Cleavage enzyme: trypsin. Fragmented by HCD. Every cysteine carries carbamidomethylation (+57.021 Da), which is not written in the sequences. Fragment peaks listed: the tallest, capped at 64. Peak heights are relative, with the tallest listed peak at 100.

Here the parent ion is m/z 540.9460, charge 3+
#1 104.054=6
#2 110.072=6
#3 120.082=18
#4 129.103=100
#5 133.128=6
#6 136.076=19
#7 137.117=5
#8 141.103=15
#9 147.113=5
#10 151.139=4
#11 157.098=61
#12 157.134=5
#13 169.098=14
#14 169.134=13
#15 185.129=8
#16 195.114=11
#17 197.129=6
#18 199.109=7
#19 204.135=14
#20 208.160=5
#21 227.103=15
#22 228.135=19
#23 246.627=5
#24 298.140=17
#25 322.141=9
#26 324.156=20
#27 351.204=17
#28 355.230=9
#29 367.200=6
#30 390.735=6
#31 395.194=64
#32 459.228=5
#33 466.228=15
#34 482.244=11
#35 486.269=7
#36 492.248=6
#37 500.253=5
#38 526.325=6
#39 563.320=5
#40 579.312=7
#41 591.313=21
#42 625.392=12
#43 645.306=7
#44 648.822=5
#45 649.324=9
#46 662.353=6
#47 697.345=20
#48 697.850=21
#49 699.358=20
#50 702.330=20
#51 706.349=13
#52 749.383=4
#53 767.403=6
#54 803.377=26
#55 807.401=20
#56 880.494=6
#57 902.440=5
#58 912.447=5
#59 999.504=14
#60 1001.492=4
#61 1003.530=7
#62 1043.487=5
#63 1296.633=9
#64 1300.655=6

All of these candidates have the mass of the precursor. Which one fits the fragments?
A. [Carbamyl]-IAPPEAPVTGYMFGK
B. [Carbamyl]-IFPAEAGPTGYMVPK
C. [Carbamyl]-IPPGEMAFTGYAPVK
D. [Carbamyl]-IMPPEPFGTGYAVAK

Answer: A

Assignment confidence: almost certain
Ion assignments:
- y1, 147.113
- y2, 204.135
- y3, 351.204
- y4, 482.244
- y5, 645.306
- y6, 702.330
- y7, 803.377
- y8, 902.440
- y9, 999.504
- y9(2+), 500.253
- y12, 1296.633
- y12(2+), 648.822
- y13(2+), 697.345
- b1, 157.098
- b2, 228.135
- a1, 129.103
- int AP-28, 141.103
- int AP, 169.098
- int PV-28, 169.134
- int PP, 195.114
- int PV, 197.129
- int PE-28, 199.109
- int PE, 227.103
- int PEA, 298.140
- int TGY, 322.141
- int PPE, 324.156
- int APPE, 395.194
- int PPEAP, 492.248
- int PPEAPV, 591.313
- Imm-M, 104.054
- Imm-F, 120.082
- Imm-Y, 136.076
- y13(2+) M+1, 697.850